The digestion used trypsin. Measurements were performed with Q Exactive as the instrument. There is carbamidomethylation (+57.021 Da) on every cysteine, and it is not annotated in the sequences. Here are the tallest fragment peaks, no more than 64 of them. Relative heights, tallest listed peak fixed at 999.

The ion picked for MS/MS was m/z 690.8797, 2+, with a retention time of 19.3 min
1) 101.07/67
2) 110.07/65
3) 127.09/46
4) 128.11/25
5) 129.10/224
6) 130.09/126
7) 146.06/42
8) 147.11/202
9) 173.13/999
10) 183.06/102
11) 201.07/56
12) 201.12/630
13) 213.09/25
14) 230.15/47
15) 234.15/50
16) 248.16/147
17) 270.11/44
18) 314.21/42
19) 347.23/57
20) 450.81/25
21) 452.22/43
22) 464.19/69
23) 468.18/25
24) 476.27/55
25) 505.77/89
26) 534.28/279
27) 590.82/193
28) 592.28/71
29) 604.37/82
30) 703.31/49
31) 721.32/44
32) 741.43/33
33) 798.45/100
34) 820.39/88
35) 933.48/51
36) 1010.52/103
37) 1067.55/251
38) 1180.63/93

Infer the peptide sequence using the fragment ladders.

In neutral form, the 2+ precursor at m/z 690.8797 has a mass of 1379.745 Da.

Reading from the C-terminal end, the y series starts at water plus a proton (19.018):
y1 147.11: +128.09 = K
y2 248.16: +101.05 = T
y3 347.23: +99.07 = V
y4 476.27: +129.04 = E
y5 604.37: +128.10 = K
y6 741.43: +137.06 = H
y7 798.45: +57.02 = G
y9 1010.52: +212.07 = a mass that would fit D + P
y10 1067.55: +57.03 = G
y11 1180.63: +113.08 = L/I
Beyond the last y ion, up to the whole peptide (MH+): 200.12 = a mass that would fit L/I + S, or T + V

b-ion series, N-terminus onward, starting at 1.007 (a proton):
b2 201.12: +200.11 = a mass that would fit L/I + S, or T + V
b3 314.21: +113.09 = L/I

Result: <gap 200.11>LG<gap 212.07>GHKEVTK, incomplete where a mass is shown. L = Leu or Ile.

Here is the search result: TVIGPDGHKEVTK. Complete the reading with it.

- TV: calculated 200.116, observed 200.11
- PD: calculated 212.080, observed 212.07
Whole peptide: calculated 1379.741 Da, measured 1379.745.

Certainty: very high
Fragment matches: y1 147.11; y2 248.16; y3 347.23; y4 476.27; y5 604.37; y6 741.43; y7 798.45; y9 1010.52; y9 2+ 505.77; y10 1067.55; y10 2+ 534.28; y11 1180.63; y11 2+ 590.82; b2 201.12; b3 314.21; y1-H2O 129.10; y1-NH3 130.09; y2-H2O 230.15; a2 173.13; PD internal 213.09; GPD internal 270.11; GHKE internal 452.22; Imm-H 110.07